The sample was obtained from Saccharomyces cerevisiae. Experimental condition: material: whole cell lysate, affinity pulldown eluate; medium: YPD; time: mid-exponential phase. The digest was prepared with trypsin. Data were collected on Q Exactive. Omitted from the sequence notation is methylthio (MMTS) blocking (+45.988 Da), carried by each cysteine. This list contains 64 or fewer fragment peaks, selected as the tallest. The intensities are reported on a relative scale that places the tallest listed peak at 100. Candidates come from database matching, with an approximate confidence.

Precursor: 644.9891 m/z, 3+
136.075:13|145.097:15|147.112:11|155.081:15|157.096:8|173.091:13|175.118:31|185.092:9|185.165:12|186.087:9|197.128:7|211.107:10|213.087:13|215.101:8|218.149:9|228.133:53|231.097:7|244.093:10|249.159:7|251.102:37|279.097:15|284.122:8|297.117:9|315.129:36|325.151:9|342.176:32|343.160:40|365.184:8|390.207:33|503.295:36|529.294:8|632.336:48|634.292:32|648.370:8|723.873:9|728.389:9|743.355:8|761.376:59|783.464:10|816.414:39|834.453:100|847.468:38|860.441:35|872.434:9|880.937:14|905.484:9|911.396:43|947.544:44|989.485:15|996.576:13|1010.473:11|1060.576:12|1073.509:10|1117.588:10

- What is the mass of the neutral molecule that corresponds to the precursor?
  The neutral mass is 1931.945 Da, from (m/z − 1.00728) × 3.

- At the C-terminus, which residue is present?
  The residue is arginine (R).

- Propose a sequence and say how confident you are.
  ATEGQLTDKEVEELTNR
Match probability: 0.99

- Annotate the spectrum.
  y1 at 175.118; y3 at 390.207; y4 at 503.295; y5 at 632.336; y6 at 761.376; y7 at 860.441; y8 at 989.485; y9 at 1117.588; y12++ at 723.873; y14++ at 816.414; y15++ at 880.937; b2 at 173.091; b10 at 1073.509; b2-H2O at 155.081; b3-H2O at 284.122; a2 at 145.097; int EGQ-H2O at 297.117; int EGQ at 315.129

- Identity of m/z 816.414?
  The annotation at m/z 816.414 is y14++, which stands for the last 14 residues (GQLTDKEVEELTNR), charge 2+.

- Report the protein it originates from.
  Uncharacterized ATP-dependent helicase IRC5 (IRC5, P43610), residues 812 to 828.

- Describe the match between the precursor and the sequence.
  +1.0 ppm, based on a calculated m/z of 644.9885.